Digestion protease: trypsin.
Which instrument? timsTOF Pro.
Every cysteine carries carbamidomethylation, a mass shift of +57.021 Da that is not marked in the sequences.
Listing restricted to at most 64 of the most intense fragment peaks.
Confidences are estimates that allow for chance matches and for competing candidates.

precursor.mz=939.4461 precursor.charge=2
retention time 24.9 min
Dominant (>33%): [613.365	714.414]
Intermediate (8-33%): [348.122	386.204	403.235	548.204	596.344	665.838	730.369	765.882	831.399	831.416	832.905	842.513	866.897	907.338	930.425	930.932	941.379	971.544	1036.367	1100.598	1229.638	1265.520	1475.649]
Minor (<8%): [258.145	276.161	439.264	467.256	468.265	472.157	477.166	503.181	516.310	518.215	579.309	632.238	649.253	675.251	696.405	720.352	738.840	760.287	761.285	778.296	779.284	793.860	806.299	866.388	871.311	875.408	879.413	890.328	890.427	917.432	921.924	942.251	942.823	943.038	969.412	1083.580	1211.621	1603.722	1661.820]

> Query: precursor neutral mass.
1876.878 Da, where the mass equals 2 times (m/z − 1.00728).

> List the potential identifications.
- SEMAETEEEKTPLQQK [near certain]

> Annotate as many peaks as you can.
- 403.235: y3
- 516.310: y4
- 613.365: y5
- 714.414: y6
- 842.513: y7
- 971.544: y8
- 1100.598: y9
- 1229.638: y10
- 665.838: y11^2
- 730.369: y12^2
- 765.882: y13^2
- 1661.820: y14
- 831.399: y14^2
- 348.122: b3
- 548.204: b5
- 649.253: b6
- 778.296: b7
- 907.338: b8
- 1036.367: b9
- 1265.520: b11
- 1475.649: b13
- 1603.722: b14
- 866.388: b15^2
- 258.145: y2-NH3
- 386.204: y3-NH3
- 596.344: y5-NH3
- 696.405: y6-H2O
- 1083.580: y9-NH3
- 1211.621: y10-H2O
- 760.287: b7-H2O
- 793.860: b14-NH3^2
- 930.425: parent-H2O^2
- 930.932: parent-NH3^2

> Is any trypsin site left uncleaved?
1, C-terminal to K10.